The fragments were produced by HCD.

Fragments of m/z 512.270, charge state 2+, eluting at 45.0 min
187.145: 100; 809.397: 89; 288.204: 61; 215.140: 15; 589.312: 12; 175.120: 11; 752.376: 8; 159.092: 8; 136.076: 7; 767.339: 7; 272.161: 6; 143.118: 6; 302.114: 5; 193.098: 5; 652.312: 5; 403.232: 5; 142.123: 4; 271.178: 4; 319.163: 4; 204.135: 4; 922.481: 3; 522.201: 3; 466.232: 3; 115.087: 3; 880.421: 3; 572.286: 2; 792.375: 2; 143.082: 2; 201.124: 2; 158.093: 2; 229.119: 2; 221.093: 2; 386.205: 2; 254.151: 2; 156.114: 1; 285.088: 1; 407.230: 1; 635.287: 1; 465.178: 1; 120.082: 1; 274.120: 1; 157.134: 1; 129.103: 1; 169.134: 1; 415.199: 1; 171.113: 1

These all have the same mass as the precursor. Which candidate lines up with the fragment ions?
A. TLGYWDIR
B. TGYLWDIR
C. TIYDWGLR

Best fit: A
The number of matched b and y ions is 9 for A, 5 for B and 5 for C.

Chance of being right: 0.99
Marked peaks:
  187.145 a2
  809.397 y6
  288.204 y2
  215.140 b2
  589.312 y4
  175.120 y1
  752.376 y5
  159.092 imm W
  136.076 imm Y
  272.161 b3
  143.118 internal-LG-CO
  302.114 internal-WD
  193.098 internal-GY-CO
  403.232 y3
  271.178 y2-NH3
  922.481 y7
  522.201 internal-GYWD
  572.286 y4-NH3
  792.375 y6-NH3
  201.124 internal-DI-CO
  158.093 y1-NH3
  229.119 internal-DI
  221.093 internal-GY
  386.205 y3-NH3
  254.151 b3-H2O
  465.178 internal-YWD
  274.120 internal-WD-CO
  415.199 internal-WDI
  171.113 internal-LG